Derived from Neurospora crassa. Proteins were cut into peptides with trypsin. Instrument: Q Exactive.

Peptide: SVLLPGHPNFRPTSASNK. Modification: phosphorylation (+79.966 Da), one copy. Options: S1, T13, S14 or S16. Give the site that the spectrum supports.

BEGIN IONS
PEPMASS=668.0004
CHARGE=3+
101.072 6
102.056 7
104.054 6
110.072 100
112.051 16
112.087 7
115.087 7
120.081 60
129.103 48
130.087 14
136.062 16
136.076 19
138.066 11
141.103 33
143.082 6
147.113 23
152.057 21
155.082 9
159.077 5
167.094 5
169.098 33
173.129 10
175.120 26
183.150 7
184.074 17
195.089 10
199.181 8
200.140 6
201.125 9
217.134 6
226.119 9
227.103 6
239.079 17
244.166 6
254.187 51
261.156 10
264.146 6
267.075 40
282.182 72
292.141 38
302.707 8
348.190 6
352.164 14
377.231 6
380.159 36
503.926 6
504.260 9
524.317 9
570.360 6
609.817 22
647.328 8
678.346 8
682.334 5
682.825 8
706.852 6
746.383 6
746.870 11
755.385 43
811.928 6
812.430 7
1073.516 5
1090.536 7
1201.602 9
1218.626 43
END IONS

So it is S1: S(ph)VLLPGHPNFRPTSASNK. The fragment evidence, b2 at 267.075, y14++ at 755.385 and y11 at 1218.626, agrees with S1 but not with T13. The ion evidence from b2 at 267.075, y14++ at 755.385 and y11 at 1218.626 matches a modified S1 and not a modification on S14. The site that agrees with b2 at 267.075, y14++ at 755.385 and y11 at 1218.626 is S1 and not S16.

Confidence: 99%
Identified fragments: [(147.113, "y1"), (261.156, "y2"), (348.190, "y3"), (1218.626, "y11"), (609.817, "y11++"), (678.346, "y12++"), (706.852, "y13++"), (755.385, "y14++"), (811.928, "y15++"), (267.075, "b2"), (380.159, "b3"), (129.103, "y1-H2O"), (130.087, "y1-NH3"), (1201.602, "y11-NH3"), (746.383, "y14-H2O++"), (746.870, "y14-NH3++"), (169.098, "b2-H3PO4"), (282.182, "b3-H3PO4"), (239.079, "a2"), (352.164, "a3"), (155.082, "int(PG)"), (159.077, "int(SA)"), (167.094, "int(GH-CO)"), (195.089, "int(GH)"), (292.141, "int(PGH)"), (110.072, "Imm-H"), (112.087, "Imm-R-NH3"), (120.081, "Imm-F"), (812.430, "y15++ isotope")]